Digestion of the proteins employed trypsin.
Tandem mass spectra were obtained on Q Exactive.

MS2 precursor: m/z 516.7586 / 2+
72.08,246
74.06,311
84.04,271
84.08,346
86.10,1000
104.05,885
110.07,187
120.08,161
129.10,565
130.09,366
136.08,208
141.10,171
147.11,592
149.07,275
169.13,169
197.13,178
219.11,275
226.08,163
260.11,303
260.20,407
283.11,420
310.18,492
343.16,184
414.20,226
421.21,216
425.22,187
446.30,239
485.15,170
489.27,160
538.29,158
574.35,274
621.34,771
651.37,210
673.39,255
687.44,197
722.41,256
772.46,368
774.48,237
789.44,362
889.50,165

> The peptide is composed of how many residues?
Length: 8 residues.

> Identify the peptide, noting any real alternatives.
M(ox)YALVEYK [0.99]

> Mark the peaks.
72.08 = imm. V, 84.04 = imm. E-H2O, 84.08 = imm. K-NH3, 86.10 = imm. L/I, 104.05 = imm. M, 129.10 = y(1)-H2O, 130.09 = y(1)-NH3, 136.08 = imm. Y, 147.11 = y(1), 283.11 = a(2), 310.18 = y(2), 421.21 = y(3)-H2O, 538.29 = y(4), 651.37 = y(5), 722.41 = y(6)

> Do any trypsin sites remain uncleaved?
Missed cleavages: none.

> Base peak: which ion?
m/z 86.10 is assigned as imm. L/I, that is, the immonium ion of leucine or isoleucine.

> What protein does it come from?
Large ribosomal subunit protein bL21 (rplU, A0A0B7GVC2, Treponema phagedenis), residues 1 to 8.